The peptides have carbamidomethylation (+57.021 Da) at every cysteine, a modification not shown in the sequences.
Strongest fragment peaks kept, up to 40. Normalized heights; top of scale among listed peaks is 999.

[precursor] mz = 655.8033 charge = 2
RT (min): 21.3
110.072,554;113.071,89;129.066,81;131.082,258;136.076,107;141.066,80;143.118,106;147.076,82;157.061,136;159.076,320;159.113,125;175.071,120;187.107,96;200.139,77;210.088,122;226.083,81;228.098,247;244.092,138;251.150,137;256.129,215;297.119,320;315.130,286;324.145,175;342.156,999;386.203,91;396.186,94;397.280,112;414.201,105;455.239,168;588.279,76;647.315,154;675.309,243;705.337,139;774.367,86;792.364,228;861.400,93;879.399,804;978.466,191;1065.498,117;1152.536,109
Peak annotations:
- 342.156: y2 +HW
- 455.239: y3 +L
- 705.337: y5 +SY
- 792.364: y6 +S
- 879.399: y7 +S
- 978.466: y8 +V
- 1065.498: y9 +S
- 1152.536: y10 +S
- 159.076: b2 +AS
- 324.145: y2-H2O
- 141.066: b2-H2O
- 228.098: b3-H2O
- 315.130: b4-H2O
- 414.201: b5-H2O
- 131.082: a2
- 147.076: internal-SS-CO
- 157.061: internal-SS-H2O
- 159.113: internal-SV-CO
- 175.071: internal-SS
- 187.107: internal-SV
- 251.150: internal-LH
- 110.072: H immonium
- 136.076: Y immonium
Matches: {"ASSSVSSSYLHW": "secure"}
Modified residues: none
Formula: C58H83N15O20
Monoisotopic mass: 1309.5939 Da
Mass error: -1.4 ppm
Intensity explained: 72%
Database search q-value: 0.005
Precursor neutral mass: 1309.592 Da
Specificity: one end was not made by the enzyme
Order taken from the database: A1-S2, S8-Y9, H11-W12

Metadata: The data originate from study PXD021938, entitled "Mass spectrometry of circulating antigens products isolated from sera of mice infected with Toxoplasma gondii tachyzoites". Serum collected 60 h post-infection was depleted of antibodies with Protein G agarose, immunoprecipitated with anti-ESA mouse serum on Protein G beads, separated by 10% SDS-PAGE, and analysed by LC-MS/MS on a Q Exactive HF. Conditions of this sample: organism: Mus musculus infected with Toxoplasma gondii; material: serum; treatment: infection with T. gondii RH tachyzoites; time: 60 h post-infection; extract: immunoprecipitation with anti-ESA mouse serum, SDS-PAGE. Cleaved with trypsin. Spectra from Q Exactive HF.